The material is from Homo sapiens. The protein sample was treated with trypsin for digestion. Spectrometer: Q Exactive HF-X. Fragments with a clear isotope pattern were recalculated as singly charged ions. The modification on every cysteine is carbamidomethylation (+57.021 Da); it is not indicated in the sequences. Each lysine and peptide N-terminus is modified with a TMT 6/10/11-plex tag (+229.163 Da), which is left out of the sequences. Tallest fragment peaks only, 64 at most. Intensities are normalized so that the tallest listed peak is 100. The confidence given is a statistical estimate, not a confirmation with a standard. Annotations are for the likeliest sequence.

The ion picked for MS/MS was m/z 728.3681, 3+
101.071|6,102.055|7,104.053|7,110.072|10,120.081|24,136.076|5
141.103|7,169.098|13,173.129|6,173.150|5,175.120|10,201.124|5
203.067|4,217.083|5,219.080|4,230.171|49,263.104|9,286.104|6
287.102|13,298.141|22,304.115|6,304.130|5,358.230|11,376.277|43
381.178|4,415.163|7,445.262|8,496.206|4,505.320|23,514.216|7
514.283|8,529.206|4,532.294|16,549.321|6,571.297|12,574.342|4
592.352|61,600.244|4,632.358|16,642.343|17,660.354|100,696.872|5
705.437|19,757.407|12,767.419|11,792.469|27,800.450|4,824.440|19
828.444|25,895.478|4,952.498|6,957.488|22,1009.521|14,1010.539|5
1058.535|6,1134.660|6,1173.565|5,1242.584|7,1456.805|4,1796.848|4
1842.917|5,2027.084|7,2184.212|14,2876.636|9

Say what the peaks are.
376.277: y1 +K, 505.320: y2 +E, 592.352: y3 +S, 705.437: y4 +L, 792.469: y5 +S, 1010.539: y7 +SM, 358.230: b1 +Q, 445.262: b2 +S, 532.294: b3 +S, 660.354: b4 +Q, 757.407: b5 +P, 828.444: b6 +A, 957.488: b7 +E, 1058.535: b8 +T, 1173.565: b9 +D, 574.342: y3-18, 514.283: b3-18, 642.343: b4-18, 1242.584: b10-18, 632.358: a4, 800.450: a6, 141.103: PA-28 internal, 169.098: PA internal, 173.129: SL-28 internal, 201.124: SL internal, 203.067: DS internal, 217.083: TD internal, 219.080: SM internal, 286.104: TDS-18 internal, 298.141: PAE internal, 304.115: TDS internal, 514.216: PAETD internal, 101.071: immonium Q, 102.055: immonium E, 104.053: immonium M, 230.171: tag ion

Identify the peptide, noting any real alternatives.
  QSSQPAETDSMSLSEK	99%

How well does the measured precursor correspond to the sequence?
Theoretical m/z = 728.3683, thus error = -0.2 ppm.

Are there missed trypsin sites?
There are none.

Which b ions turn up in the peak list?
b1, b2, b3, b4, b5, b6, b7, b8 and b9.